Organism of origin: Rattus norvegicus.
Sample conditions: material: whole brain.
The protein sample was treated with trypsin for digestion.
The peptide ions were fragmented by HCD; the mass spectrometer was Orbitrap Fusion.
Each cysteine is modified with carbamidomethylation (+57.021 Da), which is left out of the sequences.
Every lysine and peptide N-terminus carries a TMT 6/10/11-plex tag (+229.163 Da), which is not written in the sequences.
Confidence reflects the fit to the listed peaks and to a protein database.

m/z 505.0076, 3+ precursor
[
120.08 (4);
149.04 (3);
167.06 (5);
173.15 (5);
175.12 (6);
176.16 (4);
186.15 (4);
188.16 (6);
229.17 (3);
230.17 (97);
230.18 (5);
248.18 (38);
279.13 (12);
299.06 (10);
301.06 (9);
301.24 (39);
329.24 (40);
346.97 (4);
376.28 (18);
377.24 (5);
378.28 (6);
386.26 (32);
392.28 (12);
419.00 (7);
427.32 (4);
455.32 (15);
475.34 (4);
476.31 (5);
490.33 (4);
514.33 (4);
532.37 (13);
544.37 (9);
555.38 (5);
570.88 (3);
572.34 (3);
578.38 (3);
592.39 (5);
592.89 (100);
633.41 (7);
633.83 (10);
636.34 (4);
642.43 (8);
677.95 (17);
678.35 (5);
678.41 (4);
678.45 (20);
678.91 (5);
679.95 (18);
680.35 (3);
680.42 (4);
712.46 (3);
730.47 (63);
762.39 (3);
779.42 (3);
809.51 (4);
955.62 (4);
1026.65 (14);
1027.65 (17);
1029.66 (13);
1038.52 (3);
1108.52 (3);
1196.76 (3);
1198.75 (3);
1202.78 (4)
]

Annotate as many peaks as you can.
y7++ = 592.89, cleaved tag = 230.17, y5 = 730.47, b1 = 329.24, a1 = 301.24, y1 = 376.28, y3 = 532.37, b3++ = 392.28, y6++ = 544.37, y4 = 633.41, y2 = 475.34, internal PKPTGV = 809.51, y5-H2O = 712.46

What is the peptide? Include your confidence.
VPKPTGVK (prob. 0.99)

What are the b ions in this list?
b1 and b3.